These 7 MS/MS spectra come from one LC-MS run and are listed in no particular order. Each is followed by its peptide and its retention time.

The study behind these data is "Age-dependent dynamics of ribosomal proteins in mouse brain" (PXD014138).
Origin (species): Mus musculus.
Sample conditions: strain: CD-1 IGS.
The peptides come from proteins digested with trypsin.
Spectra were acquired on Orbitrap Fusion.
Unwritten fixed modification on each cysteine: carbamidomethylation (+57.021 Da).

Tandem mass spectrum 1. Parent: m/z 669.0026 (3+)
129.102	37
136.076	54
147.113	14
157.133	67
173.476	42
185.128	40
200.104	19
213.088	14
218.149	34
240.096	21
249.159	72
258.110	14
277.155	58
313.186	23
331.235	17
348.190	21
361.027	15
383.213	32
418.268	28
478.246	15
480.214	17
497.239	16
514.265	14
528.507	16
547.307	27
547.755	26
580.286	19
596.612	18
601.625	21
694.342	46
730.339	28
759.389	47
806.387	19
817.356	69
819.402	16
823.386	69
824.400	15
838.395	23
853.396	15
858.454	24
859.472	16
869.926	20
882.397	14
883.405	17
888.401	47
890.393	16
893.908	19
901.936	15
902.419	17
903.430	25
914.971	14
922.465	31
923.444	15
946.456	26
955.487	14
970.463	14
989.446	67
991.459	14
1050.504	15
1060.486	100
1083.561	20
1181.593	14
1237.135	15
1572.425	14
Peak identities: 823.386 -> y7; 157.133 -> a2; 759.389 -> y7-CH4SO; 694.342 -> y6; 185.128 -> b2; 129.102 -> y1-H2O; 218.149 -> y2; 922.465 -> y8; 418.268 -> y4; 547.307 -> y5; 946.456 -> y16++; 858.454 -> y8-CH4SO; 313.186 -> b3; 838.395 -> y14-NH3++; 1083.561 -> b9; 331.235 -> y3; 902.419 -> y15-NH3++; 478.246 -> b8++; 901.936 -> y15-H2O++; 1050.504 -> y9; 955.487 -> b8; 514.265 -> internal-QQEK; 147.113 -> y1
Best match: LAQQEKQEQVEM(+15.99)ESLAK (confidence 99%)
Probably co-isolated: YLATASTMDHAR (2+, m/z 668.82): 277.155 -> b2; 348.190 -> b3; 383.213 -> y3; 817.356 -> y7; 888.401 -> y8; 989.446 -> y9; 1060.486 -> y10
Retention time: 37.0 min

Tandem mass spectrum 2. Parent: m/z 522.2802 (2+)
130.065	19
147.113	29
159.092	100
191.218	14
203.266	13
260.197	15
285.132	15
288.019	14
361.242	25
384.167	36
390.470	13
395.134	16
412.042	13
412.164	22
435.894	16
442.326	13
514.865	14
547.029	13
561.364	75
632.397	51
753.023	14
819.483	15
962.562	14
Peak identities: 159.092 -> Imm-W; 561.364 -> y5; 632.397 -> y6; 384.167 -> a3; 147.113 -> y1; 361.242 -> y3; 412.164 -> b3; 395.134 -> b3-NH3; 260.197 -> y2
Best match: (-17.03)-QNWASLTLK (confidence 99%)
Retention time: 73.3 min

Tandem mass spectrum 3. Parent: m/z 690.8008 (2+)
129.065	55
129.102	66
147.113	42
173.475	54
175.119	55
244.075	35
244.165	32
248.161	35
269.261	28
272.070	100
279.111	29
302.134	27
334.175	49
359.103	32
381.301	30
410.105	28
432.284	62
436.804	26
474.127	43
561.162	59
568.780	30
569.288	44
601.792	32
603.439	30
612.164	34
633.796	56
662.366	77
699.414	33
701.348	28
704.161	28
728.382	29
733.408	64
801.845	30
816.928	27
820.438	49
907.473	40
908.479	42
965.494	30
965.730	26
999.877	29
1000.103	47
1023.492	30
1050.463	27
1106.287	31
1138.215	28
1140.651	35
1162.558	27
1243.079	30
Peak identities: 272.070 -> b2; 662.366 -> y6; 129.102 -> y1-H2O; 733.408 -> y7; 432.284 -> y4; 561.162 -> b5; 820.438 -> y8; 474.127 -> b4; 147.113 -> y1; 908.479 -> y9 isotope; 907.473 -> y9; 244.075 -> a2; 248.161 -> y2; 359.103 -> b3; 302.134 -> internal-ATE
Best match: (-17.03)-QCSDSSATEALTK (confidence 99%)
Retention time: 46.6 min

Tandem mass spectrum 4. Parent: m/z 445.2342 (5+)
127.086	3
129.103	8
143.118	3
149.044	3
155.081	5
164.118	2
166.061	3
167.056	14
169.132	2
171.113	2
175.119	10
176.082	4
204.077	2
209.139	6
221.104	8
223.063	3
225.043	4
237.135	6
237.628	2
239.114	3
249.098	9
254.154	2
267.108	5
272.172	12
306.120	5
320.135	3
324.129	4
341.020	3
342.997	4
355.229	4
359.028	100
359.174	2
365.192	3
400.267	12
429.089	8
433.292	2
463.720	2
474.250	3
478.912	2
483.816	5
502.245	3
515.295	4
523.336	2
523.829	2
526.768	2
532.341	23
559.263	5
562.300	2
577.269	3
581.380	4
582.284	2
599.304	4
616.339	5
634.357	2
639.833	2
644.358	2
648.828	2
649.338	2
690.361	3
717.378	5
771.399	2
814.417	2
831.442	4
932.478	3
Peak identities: 272.172 -> y2; 400.267 -> y3; 175.119 -> y1; 249.098 -> b2-H2O; 267.108 -> b2; 717.378 -> y6; 306.120 -> b3-H2O; 616.339 -> y5; 559.263 -> b6-H2O; 831.442 -> y7; 599.304 -> y11++; 515.295 -> y4; 324.129 -> b3; 502.245 -> b5-H2O; 239.114 -> a2; 690.361 -> b7; 365.192 -> internal-HVGA; 932.478 -> y8; 577.269 -> b6; 814.417 -> y7-NH3; 639.833 -> y12-H2O++; 526.768 -> y9-NH3++; 648.828 -> y12++
Best match: EHGPVGLVHVGAHTNTTDKPR (confidence 99%)
Retention time: 35.3 min

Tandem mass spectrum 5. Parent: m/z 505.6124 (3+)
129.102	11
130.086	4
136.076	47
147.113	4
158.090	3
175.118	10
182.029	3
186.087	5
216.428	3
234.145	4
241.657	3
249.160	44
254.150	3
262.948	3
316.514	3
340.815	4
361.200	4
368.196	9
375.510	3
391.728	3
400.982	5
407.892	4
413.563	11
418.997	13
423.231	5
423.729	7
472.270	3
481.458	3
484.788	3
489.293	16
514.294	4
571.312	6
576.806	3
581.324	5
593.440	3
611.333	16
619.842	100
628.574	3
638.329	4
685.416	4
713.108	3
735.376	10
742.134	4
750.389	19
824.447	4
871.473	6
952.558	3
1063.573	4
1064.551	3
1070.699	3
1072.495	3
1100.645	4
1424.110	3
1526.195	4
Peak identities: 619.842 -> y10++; 136.076 -> Imm-Y; 249.160 -> a2; 489.293 -> y3; 611.333 -> y10-NH3++; 413.563 -> y10+++; 175.118 -> y1; 571.312 -> y9++; 871.473 -> y7; 514.294 -> y8++; 361.200 -> y2; 472.270 -> y3-NH3; 158.090 -> y1-NH3
Best match: YIPNRGPLDKWR (confidence 99%)
Retention time: 45.8 min

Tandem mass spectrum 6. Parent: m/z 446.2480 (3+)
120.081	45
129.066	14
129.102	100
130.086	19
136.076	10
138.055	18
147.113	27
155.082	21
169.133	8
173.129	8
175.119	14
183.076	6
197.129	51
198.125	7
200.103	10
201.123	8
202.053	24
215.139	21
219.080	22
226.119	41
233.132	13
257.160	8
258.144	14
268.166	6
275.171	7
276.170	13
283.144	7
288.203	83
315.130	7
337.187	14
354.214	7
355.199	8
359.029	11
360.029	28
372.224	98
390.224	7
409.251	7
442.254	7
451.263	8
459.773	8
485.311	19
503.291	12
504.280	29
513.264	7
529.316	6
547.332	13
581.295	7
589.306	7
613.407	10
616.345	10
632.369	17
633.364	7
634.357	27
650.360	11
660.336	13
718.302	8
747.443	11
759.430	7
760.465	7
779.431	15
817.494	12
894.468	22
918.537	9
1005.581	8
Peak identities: 129.102 -> y1-H2O; 372.224 -> y3; 120.081 -> Imm-F; 147.113 -> y1; 219.080 -> b2; 155.082 -> b2-CH4SO; 130.086 -> y1-NH3; 485.311 -> y4; 258.144 -> y2-NH3; 660.336 -> b7-CH4SO; 503.291 -> y9++; 817.494 -> y7; 613.407 -> y5; 918.537 -> y8; 459.773 -> y8++; 355.199 -> y3-NH3; 451.263 -> y8-NH3++; 257.160 -> y2-H2O; 1005.581 -> y9; 275.171 -> y2; 760.465 -> y6; 513.264 -> b6-CH4SO; 409.251 -> y7++; 354.214 -> y3-H2O; 268.166 -> b3-CH4SO
Best match: AM(+15.99)LSTGFKIPQK (confidence 99%)
Retention time: 47.7 min

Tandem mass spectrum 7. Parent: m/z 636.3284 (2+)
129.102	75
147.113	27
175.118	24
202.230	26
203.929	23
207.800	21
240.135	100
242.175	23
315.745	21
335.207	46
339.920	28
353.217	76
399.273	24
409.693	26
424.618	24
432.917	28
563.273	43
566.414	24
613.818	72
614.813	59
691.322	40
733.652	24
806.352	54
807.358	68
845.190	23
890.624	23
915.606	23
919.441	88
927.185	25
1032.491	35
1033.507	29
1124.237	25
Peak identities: 240.135 -> b2; 919.441 -> y8; 353.217 -> b3; 129.102 -> y1-H2O; 806.352 -> y7; 335.207 -> b3-H2O; 563.273 -> y5; 691.322 -> y6; 147.113 -> y1
Best match: (-17.03)-QKILDQSEAEK (confidence 99%)
Retention time: 41.8 min